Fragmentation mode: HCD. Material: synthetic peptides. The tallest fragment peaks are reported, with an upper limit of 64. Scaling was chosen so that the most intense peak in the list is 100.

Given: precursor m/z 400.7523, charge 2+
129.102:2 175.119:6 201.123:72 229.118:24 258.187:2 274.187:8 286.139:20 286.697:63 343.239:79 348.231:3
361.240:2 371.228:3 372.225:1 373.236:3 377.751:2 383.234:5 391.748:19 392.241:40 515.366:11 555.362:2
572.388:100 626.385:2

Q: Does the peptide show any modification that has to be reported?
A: None.

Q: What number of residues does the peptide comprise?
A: The peptide has 7 residues.

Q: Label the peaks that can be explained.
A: 572.388 [y5] | 343.239 [y6^2] | 201.123 [a2] | 286.697 [y5^2] | 392.241 [prec-NH3^2] | 229.118 [b2] | 286.139 [b3] | 391.748 [prec-H2O^2] | 515.366 [y4] | 274.187 [y2] | 175.119 [y1] | 626.385 [b6] | 555.362 [y5-NH3] | 258.187 [y4^2]

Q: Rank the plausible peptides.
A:
#1 DLGLKVR - 0.98

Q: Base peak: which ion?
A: The ion at m/z 572.388 is y5, corresponding to the last 5 residues (GLKVR), charge 1+.